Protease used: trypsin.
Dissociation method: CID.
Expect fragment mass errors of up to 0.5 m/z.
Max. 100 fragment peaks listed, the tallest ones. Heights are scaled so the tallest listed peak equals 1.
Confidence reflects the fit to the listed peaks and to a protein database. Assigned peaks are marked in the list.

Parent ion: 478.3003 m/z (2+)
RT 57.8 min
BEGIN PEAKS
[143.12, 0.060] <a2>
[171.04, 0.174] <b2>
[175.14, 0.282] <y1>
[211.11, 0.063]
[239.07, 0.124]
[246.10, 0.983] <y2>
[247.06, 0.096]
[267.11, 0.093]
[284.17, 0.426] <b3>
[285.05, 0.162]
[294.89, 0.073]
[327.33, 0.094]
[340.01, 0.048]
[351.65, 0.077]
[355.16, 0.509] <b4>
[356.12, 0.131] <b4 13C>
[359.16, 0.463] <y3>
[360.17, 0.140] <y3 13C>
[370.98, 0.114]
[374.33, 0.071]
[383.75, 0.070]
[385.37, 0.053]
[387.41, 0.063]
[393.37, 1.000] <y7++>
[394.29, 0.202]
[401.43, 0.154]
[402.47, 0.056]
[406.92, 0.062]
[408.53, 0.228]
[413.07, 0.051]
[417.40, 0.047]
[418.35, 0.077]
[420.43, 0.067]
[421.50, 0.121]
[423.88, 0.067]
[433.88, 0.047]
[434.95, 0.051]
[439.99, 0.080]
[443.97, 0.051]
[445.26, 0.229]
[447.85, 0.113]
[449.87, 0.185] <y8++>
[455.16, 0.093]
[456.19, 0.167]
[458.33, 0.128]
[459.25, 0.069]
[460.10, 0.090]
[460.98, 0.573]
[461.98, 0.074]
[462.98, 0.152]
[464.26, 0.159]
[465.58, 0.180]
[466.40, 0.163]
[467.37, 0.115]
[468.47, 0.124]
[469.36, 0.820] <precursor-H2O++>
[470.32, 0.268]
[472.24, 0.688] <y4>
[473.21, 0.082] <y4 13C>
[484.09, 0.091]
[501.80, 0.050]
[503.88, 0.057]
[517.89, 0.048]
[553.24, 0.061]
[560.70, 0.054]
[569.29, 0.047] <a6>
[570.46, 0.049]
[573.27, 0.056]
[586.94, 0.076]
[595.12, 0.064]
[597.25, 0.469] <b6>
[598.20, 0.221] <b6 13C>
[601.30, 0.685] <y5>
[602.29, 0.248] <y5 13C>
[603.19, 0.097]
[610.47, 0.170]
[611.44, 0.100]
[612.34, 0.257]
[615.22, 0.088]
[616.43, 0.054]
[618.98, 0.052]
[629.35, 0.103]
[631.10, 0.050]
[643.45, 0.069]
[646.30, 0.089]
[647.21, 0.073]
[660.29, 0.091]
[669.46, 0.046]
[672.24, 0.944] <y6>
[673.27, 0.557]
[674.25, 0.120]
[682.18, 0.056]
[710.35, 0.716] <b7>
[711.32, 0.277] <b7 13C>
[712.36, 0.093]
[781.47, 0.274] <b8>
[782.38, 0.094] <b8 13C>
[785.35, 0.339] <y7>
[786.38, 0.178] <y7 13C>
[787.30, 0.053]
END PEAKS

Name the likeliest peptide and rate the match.
  GLIAEIIAR - 99%

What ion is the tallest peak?
Assignment for m/z 393.37: y7++, i.e. the last 7 residues (IAEIIAR), charge 2+.

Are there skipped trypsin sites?
Missed sites: 0.

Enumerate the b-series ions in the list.
b2, b3, b4, b6, b7 and b8.